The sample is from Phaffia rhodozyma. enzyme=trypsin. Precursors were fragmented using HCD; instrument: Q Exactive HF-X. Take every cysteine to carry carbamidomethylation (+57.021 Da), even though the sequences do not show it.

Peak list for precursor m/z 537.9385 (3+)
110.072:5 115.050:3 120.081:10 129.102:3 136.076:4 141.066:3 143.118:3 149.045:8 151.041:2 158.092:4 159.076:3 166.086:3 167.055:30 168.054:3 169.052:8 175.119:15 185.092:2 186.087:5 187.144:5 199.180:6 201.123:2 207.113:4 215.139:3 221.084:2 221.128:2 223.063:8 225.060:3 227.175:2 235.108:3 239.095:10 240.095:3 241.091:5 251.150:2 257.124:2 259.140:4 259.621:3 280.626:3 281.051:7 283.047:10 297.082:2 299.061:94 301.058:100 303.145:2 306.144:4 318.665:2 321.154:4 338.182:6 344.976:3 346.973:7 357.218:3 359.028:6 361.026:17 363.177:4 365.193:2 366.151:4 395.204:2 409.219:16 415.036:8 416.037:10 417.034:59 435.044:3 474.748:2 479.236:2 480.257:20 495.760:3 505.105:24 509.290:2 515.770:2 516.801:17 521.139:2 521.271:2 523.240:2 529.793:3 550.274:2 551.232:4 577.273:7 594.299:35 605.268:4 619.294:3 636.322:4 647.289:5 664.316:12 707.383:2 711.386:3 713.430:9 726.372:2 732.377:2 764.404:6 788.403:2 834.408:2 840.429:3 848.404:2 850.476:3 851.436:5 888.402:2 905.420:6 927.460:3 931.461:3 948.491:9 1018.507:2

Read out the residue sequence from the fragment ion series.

The neutral mass calculated from the precursor m/z 537.9385 and charge 3+ is 1610.794 Da.

y fragments, read from the C-terminus, starting with one water and one proton (19.018):
y1 175.119: +156.101 = R
y2 338.182: +163.063 = Y
y3 409.219: +71.037 = A
y4 480.257: +71.038 = A
y5 594.299: +114.042 = N
y6 707.383: +113.084 = L/I
y7 764.404: +57.021 = G
y8 851.436: +87.032 = S
y9 948.491: +97.055 = P
From the final y ion to the full peptide (MH+): 663.31 = residues left unassigned

The b ladder begins at 1.007 (a proton) and is read from the N-terminus:
b(n) 115.050: +114.043 = perhaps N, or G + G
b(n) 186.087: +71.037 = A
b(n) 551.232: +365.145 = residues left unassigned
b(n) 664.316: +113.084 = L/I
b(n) 848.404: +184.088 = possibly P + S
b(n) 905.420: +57.016 = G
b(n) 1018.507: +113.087 = L/I

So far the sequence reads (114.043 Da)A(365.145 Da)LPSGLNAAYR, with masses in place of the unread parts. L is written for L/I.

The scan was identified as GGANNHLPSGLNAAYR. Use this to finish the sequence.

- GG: calculated 114.043, observed 114.043
- NNH: calculated 365.145, observed 365.145
Total: 1610.791 Da calculated, 1610.794 Da from the precursor.

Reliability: firm, 99%
Fragment matches: 594.299 is y5, 480.257 is y4, 409.219 is y3, 175.119 is y1, 664.316 is b7, 948.491 is y9, 577.273 is y5-NH3, 338.182 is y2, 905.420 is b10, 764.404 is y7, 110.072 is imm(H), 851.436 is y8, 186.087 is b3, 647.289 is b7-NH3, 551.232 is b6, 136.076 is imm(Y), 321.154 is y2-NH3, 158.092 is a3, 636.322 is a7, 306.144 is int. AAY, 366.151 is int. NNH, 931.461 is y9-NH3, 115.050 is b2, 1018.507 is b11, 365.193 is int. NHL, 888.402 is b10-NH3, 479.236 is int. NNHL, 848.404 is b9, 707.383 is y6, 474.748 is y9++, 257.124 is int. NAA, 834.408 is y8-NH3, 523.240 is a6